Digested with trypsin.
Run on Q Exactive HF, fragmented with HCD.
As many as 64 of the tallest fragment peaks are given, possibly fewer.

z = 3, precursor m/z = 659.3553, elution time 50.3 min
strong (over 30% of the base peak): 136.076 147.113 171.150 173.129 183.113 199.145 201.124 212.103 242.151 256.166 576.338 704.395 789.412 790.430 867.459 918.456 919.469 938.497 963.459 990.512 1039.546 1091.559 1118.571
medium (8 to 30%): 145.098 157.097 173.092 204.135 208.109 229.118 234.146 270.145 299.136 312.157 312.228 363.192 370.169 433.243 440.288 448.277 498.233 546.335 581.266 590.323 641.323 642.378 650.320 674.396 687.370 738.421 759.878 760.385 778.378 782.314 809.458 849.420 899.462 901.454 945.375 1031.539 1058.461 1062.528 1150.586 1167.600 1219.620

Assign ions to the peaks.
147.113 → y(1) +K
448.277 → y(4) +TTV
576.338 → y(5) +Q
704.395 → y(6) +Q
867.459 → y(7) +Y
938.497 → y(8) +A
1039.546 → y(9) +T
1167.600 → y(10) +Q
199.145 → b(2) +VV
312.228 → b(3) +L
440.288 → b(4) +Q
738.421 → b(7) +PNS
809.458 → b(8) +A
687.370 → y(6)-NH3
1150.586 → y(10)-NH3
759.878 → y(14)-H2O++
171.150 → a(2)
299.136 → int(PNS)
498.233 → int(PNSAQ)
136.076 → immonium Y
760.385 → y(14)-H2O++ isotope

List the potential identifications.
VVLQPNSAQTAYQQTTVK, probability 0.99
Looks chimeric with: VTSLEDQLAQSK (2+, m/z 659.85): b(2) 201.124, y(2) 234.146, y(4) 433.243, y(7) 789.412, y(8) 918.456, y(9) 1031.539, y(10) 1118.571, y(11) 1219.620